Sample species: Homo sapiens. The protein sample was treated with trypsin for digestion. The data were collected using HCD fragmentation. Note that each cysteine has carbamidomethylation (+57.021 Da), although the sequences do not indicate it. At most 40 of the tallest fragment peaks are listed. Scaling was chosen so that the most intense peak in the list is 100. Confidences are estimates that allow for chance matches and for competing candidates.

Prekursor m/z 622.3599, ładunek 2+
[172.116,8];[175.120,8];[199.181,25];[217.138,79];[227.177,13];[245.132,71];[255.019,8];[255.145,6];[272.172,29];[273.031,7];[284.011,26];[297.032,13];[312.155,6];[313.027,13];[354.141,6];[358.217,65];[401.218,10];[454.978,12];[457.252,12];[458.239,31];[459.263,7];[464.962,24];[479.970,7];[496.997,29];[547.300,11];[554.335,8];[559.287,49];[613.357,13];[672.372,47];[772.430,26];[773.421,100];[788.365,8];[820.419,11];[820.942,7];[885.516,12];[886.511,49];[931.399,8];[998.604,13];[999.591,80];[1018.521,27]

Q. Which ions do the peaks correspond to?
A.
  175.120 y1
  272.172 y2
  401.218 y3
  458.239 y4
  559.287 y5
  672.372 y6
  773.421 y7
  886.511 y8
  999.591 y9
  245.132 b2
  358.217 b3
  255.145 y2-17
  554.335 b5-18
  217.138 a2
  613.357 prec-18^2+
  199.181 internal IL-28
  227.177 internal IL

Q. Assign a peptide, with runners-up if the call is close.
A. MILLTLTGQ[Deamidated]PR
P(correct): 99%